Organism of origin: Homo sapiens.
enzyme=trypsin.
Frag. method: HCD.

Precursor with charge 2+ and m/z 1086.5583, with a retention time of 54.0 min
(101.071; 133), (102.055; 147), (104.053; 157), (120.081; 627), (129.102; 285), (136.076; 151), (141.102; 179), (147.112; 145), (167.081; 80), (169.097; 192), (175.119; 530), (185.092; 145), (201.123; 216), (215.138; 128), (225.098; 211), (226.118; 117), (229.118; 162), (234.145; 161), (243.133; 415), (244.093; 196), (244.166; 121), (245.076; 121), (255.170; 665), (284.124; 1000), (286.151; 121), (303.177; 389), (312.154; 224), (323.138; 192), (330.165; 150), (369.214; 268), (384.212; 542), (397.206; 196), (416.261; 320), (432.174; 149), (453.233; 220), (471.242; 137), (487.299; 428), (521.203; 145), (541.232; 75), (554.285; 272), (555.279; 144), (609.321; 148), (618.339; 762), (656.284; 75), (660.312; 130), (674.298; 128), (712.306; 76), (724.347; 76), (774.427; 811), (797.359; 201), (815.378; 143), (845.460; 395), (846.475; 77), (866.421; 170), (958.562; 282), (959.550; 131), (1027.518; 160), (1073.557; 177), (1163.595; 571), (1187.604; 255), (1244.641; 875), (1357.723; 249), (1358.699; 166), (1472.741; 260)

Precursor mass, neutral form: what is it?
2171.102 Da, i.e. (m/z − 1.00728) × 2.

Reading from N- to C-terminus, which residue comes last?
R = arginine.

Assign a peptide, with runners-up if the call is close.
(+42.01)-VIESTQDLGNDLAGVMALQR
Probability: 90%
Other contenders: none

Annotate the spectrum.
175.119 → y1
303.177 → y2
416.261 → y3
487.299 → y4
618.339 → y5
774.427 → y7
845.460 → y8
1244.641 → y12
1357.723 → y13
1472.741 → y14
255.170 → b2
384.212 → b3
471.242 → b4
815.378 → b7
286.151 → y2-NH3
453.233 → b4-H2O
554.285 → b5-H2O
797.359 → b7-H2O
201.123 → DL-CO internal
215.138 → IE-CO internal
229.118 → DL internal
243.133 → IE internal
244.093 → QD internal
312.154 → IES-H2O internal
330.165 → IES internal
432.174 → STQD internal
101.071 → immonium Q
102.055 → immonium E
104.053 → immonium M

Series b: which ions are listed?
b2, b3, b4 and b7.

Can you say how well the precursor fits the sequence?
The m/z calculates to 1086.5519, so the error is +5.9 ppm.

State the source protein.
Spectrin beta chain, non-erythrocytic 1 (SPTBN1, Q01082), residues 977 to 996.

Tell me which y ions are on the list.
y1, y2, y3, y4, y5, y7, y8, y12, y13 and y14.